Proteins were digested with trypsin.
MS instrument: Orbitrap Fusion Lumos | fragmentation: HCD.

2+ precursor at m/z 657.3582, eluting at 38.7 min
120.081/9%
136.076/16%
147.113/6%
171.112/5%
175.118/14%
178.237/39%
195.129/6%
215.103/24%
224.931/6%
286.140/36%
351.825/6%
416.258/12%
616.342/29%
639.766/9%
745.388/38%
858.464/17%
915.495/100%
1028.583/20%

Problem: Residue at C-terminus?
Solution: Arginine, written R.

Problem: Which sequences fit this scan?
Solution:
  VDALGLEAEAVAR [99%]

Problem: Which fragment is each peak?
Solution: 175.118 y1 | 416.258 y4 | 616.342 y6 | 745.388 y7 | 858.464 y8 | 915.495 y9 | 1028.583 y10 | 215.103 b2 | 286.140 b3 | 171.112 internal LG

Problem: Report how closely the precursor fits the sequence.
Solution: The deviation from the calculated m/z of 657.3566 is +2.4 ppm.

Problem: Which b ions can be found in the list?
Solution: b2 and b3.

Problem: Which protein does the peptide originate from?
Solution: Uncharacterized protein (I4F81_000713, A0ACC3BJF5, Pyropia yezoensis), residues 368 to 380.

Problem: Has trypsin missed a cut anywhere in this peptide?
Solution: It has none.